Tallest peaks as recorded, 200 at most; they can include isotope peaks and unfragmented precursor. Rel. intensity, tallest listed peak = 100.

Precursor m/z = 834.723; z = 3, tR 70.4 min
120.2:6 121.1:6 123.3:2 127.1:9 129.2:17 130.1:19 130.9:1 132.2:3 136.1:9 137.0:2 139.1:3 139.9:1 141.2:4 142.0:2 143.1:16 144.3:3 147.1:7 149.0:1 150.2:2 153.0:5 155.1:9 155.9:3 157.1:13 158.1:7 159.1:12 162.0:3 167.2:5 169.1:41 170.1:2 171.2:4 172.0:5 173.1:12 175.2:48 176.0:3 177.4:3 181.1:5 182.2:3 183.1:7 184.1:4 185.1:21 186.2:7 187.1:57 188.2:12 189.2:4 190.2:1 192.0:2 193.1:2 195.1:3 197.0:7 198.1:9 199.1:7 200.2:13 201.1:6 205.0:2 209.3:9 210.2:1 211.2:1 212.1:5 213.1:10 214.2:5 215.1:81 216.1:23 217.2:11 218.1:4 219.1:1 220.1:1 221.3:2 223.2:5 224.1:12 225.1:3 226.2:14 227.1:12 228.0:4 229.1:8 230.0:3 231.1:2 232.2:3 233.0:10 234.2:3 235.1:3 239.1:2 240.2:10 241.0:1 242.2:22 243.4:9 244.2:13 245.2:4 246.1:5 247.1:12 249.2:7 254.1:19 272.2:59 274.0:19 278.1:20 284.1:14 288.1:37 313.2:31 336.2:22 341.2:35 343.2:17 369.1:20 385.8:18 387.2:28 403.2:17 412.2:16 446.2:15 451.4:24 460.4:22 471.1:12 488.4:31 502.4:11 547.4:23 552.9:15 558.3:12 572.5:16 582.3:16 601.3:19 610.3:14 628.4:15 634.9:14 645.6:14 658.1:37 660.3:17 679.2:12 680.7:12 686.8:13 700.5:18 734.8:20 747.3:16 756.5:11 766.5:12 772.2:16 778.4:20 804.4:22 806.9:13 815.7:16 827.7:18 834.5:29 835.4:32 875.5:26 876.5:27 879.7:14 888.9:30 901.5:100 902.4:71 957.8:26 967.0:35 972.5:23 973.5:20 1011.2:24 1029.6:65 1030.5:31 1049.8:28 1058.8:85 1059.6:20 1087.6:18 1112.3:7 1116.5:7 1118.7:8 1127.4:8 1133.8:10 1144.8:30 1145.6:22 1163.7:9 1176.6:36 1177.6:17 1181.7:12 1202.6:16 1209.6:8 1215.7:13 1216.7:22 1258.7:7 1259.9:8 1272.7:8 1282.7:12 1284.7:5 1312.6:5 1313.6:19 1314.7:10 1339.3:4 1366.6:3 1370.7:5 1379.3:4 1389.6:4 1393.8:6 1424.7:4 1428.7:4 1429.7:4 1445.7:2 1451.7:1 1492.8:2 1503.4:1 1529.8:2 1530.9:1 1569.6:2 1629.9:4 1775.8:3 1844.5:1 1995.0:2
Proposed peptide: VDGDPSGVFVTDHFGAPGAETGVDR
Reliability: 99%
Modified residues: none | Elemental formula: C108H160N30O39 | Bond coverage: 17 of 24 | Protein match: asparagine synthase (glutamine-hydrolyzing) (MSMEI_2532, I7FBU9) | Neutral mass: 2501.147 Da | Order taken from the database: V1-D2, P5-G7, F9-V10, A19-E20, G22-D24
What each peak is: 901.5 = y9; 1058.8 = y21^2; 215.1 = b2; 902.4 = y9 iso1; 1029.6 = y11; 272.2 = b3; 187.1 = a2; 175.2 = y1; 1176.6 = y12; 1030.5 = y11 iso1; 888.9 = y17^2; 1144.8 = y23^2; 387.2 = b4; 451.4 = y9^2; 972.5 = y10; 547.4 = y5; 804.4 = y8; 1313.6 = y13; 254.1 = b3-18; 1177.6 = y12 iso1; 747.3 = y7; 446.2 = y4; 628.4 = b7; 610.3 = b7-18; 244.2 = a3; 1314.7 = y13 iso1; 197.0 = b2-18; 120.2 = immonium F; 1428.7 = y14; 1429.7 = y14 iso1; 1775.8 = y17; 1529.8 = y15; 1530.9 = y15 iso1

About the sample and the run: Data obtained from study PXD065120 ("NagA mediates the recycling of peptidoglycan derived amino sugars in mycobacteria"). The material is from Mycolicibacterium smegmatis. The proteins were cleaved with trypsin. Instrument | Orbitrap Fusion. MS2 resolution: low (0.5 m/z tolerance).